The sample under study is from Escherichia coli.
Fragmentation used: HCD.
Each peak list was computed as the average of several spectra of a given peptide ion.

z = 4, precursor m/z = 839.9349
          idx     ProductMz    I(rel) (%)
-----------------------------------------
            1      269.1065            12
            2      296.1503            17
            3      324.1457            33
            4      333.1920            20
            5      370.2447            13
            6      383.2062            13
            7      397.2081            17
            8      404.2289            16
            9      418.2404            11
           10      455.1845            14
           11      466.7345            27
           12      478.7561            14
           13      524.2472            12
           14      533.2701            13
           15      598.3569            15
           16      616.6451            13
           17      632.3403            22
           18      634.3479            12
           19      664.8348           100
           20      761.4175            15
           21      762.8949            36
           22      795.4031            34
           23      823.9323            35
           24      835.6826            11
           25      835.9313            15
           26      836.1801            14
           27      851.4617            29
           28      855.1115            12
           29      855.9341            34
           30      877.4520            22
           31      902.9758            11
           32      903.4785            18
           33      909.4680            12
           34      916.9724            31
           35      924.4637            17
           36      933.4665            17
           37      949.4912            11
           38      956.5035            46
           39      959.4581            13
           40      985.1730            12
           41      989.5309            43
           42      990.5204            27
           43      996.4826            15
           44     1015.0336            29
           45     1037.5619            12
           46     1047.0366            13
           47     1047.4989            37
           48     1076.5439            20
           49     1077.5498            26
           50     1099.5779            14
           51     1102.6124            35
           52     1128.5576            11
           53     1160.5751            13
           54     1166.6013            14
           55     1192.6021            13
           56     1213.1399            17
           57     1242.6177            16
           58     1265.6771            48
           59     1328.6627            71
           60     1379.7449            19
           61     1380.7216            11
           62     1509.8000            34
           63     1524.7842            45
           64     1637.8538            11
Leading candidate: KLQLDYIDLYLMHWPVPAIDHYVEAWK (secure, 99%)
Mods: none; Bonds covered: 18 of 26; Protein: Methylglyoxal reductase DkgA (dkgA, Q46857); Residues: 95-121; Stretches of unproven order: K1-Q3, L4-D5, I7-D8, L11-M12, P15-V16, P17-A18, W26-K27
Labelled peaks: int MH = 269.1065, int HW-CO = 296.1503, int HW = 324.1457, y2 = 333.1920, b3 = 370.2447, int WPV = 383.2062, int PAID = 397.2081, y3 = 404.2289, int MHW = 455.1845, y7++ = 466.7345, y8++ = 524.2472, y4 = 533.2701, b5 = 598.3569, y15+++ = 616.6451, y5 = 632.3403, y11++ = 664.8348, b6 = 761.4175, y13++ = 762.8949, y6 = 795.4031, b13++ = 823.9323, precursor-NH3++++ = 835.6826, precursor-NH3++++ isotope = 835.9313, precursor-NH3++++ 2nd isotope = 836.1801, y14++ = 855.9341, b14++ = 916.9724, y15++ = 924.4637, b24+++ = 985.1730, b8 = 989.5309, b8 isotope = 990.5204, b16++ = 1015.0336, b9 = 1102.6124, y9 = 1160.5751, b20++ = 1213.1399, b10 = 1265.6771, y11 = 1328.6627, b12 = 1509.8000, y13 = 1524.7842